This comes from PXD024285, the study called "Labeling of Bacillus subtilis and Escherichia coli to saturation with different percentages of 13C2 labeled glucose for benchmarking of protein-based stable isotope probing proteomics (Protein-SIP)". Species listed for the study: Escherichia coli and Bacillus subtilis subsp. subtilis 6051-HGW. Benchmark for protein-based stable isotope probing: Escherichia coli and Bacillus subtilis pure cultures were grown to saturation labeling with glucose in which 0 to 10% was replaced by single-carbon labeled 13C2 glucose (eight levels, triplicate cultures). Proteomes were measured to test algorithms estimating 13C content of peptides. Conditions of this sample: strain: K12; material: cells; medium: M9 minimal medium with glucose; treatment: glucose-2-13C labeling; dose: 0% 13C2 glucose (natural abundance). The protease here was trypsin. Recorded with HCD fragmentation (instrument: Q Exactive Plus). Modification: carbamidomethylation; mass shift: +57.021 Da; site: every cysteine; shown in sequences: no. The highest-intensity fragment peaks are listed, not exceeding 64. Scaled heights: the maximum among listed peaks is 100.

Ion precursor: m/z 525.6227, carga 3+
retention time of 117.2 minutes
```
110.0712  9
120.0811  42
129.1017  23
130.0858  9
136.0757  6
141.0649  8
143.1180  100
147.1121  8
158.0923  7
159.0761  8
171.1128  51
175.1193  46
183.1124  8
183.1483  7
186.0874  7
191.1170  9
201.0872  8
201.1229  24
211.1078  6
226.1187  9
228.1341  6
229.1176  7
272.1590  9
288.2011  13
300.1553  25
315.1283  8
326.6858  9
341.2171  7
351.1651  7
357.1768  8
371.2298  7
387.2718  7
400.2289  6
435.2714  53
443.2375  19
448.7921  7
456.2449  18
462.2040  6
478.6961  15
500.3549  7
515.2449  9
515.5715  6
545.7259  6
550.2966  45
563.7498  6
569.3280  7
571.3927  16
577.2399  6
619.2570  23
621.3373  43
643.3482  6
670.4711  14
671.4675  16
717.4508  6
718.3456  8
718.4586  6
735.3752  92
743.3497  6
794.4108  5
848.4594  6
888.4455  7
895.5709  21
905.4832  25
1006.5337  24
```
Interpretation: VAEVGITGLNADFLR
Assignment confidence: 99%
Matched intensity: 68% | Bonds covered: 12 of 14 | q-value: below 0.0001 | Protein match: Carbamoyl phosphate synthase large chain (carB, P00968) | Residues: 476-490 | Species: Escherichia coli | Observed mass: 1573.846 Da
Identified fragments:
```
110.0712  9 (n/a)
120.0811  42 (imm(F))
129.1017  23 (n/a)
130.0858  9 (n/a)
136.0757  6 (n/a)
141.0649  8 (int(TG-H2O))
143.1180  100 (a2)
147.1121  8 (n/a)
158.0923  7 (y1-NH3)
159.0761  8 (int(TG))
171.1128  51 (b2)
175.1193  46 (y1)
183.1124  8 (n/a)
183.1483  7 (n/a)
186.0874  7 (int(NA))
191.1170  9 (n/a)
201.0872  8 (int(AE))
201.1229  24 (int(EV-CO))
211.1078  6 (int(EV-H2O))
226.1187  9 (n/a)
228.1341  6 (int(LN))
229.1176  7 (int(EV))
272.1590  9 (a3)
288.2011  13 (y2)
300.1553  25 (b3)
315.1283  8 (n/a)
326.6858  9 (n/a)
341.2171  7 (n/a)
351.1651  7 (n/a)
357.1768  8 (int(AEVG))
371.2298  7 (int(VGIT))
387.2718  7 (n/a)
400.2289  6 (n/a)
435.2714  53 (y3)
443.2375  19 (n/a)
448.7921  7 (n/a)
456.2449  18 (b5)
462.2040  6 (n/a)
478.6961  15 (n/a)
500.3549  7 (n/a)
515.2449  9 (n/a)
515.5715  6 (n/a)
545.7259  6 (n/a)
550.2966  45 (y4)
563.7498  6 (n/a)
569.3280  7 (b6)
571.3927  16 (n/a)
577.2399  6 (n/a)
619.2570  23 (n/a)
621.3373  43 (y5)
643.3482  6 (n/a)
670.4711  14 (n/a)
671.4675  16 (n/a)
717.4508  6 (n/a)
718.3456  8 (y6-NH3)
718.4586  6 (n/a)
735.3752  92 (y6)
743.3497  6 (n/a)
794.4108  5 (n/a)
848.4594  6 (y7)
888.4455  7 (y8-NH3)
895.5709  21 (n/a)
905.4832  25 (y8)
1006.5337  24 (y9)
```